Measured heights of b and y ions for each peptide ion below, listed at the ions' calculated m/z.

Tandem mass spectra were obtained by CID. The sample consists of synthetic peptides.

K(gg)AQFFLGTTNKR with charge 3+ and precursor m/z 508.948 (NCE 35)
157.595;1 b2²⁺
175.119;8 y1
259.656;6 y4²⁺
295.158;3 b4²⁺
303.214;5 y2
310.180;8 y5²⁺
314.182;17 b2
338.690;37 y6²⁺
368.692;9 b5²⁺
395.233;25 y7²⁺
417.257;18 y3
425.235;12 b6²⁺
442.241;19 b3
453.745;5 b7²⁺
468.767;20 y8²⁺
518.305;23 y4
542.301;42 y9²⁺
554.793;5 b9²⁺
589.309;37 b4
606.330;76 y10²⁺
611.814;7 b10²⁺
619.352;21 y5
641.849;42 y11²⁺
676.374;100 y6
736.378;44 b5
789.458;20 y7
849.462;9 b6
906.483;4 b7
936.526;3 y8

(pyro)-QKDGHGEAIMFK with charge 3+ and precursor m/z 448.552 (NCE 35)
147.113;12 y1
178.084;1 b3²⁺
213.114;2 y3²⁺
240.134;27 b2
269.657;5 y4²⁺
275.124;28 b5²⁺
294.181;19 y2
303.635;8 b6²⁺
305.175;2 y5²⁺
355.161;26 b3
368.156;21 b7²⁺
369.696;3 y6²⁺
398.207;7 y7²⁺
403.675;11 b8²⁺
412.183;3 b4
425.222;20 y3
460.217;11 b9²⁺
466.737;11 y8²⁺
495.247;68 y9²⁺
525.737;13 b10²⁺
538.306;14 y4
549.242;14 b5
552.761;100 y10²⁺
599.271;9 b11²⁺
606.263;4 b6
609.343;30 y5
616.808;12 y11²⁺
735.306;2 b7
738.385;7 y6
795.407;36 y7
806.343;3 b8
919.427;7 b9
989.487;1 y9
1050.467;4 b10

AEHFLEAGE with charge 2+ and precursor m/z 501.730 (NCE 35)
148.060;18 y1
201.087;3 b2
205.082;55 y2
243.111;2 b4²⁺
276.119;36 y3
338.146;8 b3
364.174;1 b6²⁺
399.693;4 b7²⁺
401.690;2 y7²⁺
405.162;28 y4
428.203;18 b8²⁺
466.211;4 y8²⁺
485.214;16 b4
518.246;6 y5
598.298;40 b5
665.314;7 y6
727.341;86 b6
798.378;100 b7
802.373;3 y7
855.400;65 b8

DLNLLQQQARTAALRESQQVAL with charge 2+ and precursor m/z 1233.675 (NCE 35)
456.245;2 b4
846.979;4 b15²⁺
911.500;8 b16²⁺
930.500;2 y8
949.514;1 y17²⁺
955.016;2 b17²⁺
1006.056;2 y18²⁺
1019.045;2 b18²⁺
1043.584;3 y9
1062.598;3 y19²⁺
1083.075;2 b19²⁺
1114.621;3 y10
1119.619;12 y20²⁺
1132.609;2 b20²⁺
1168.127;15 b21²⁺
1176.161;100 y21²⁺
1180.643;3 b10
1185.659;4 y11
1281.691;1 b11
1286.706;5 y12
1352.728;3 b12
1423.765;3 b13
1536.849;4 b14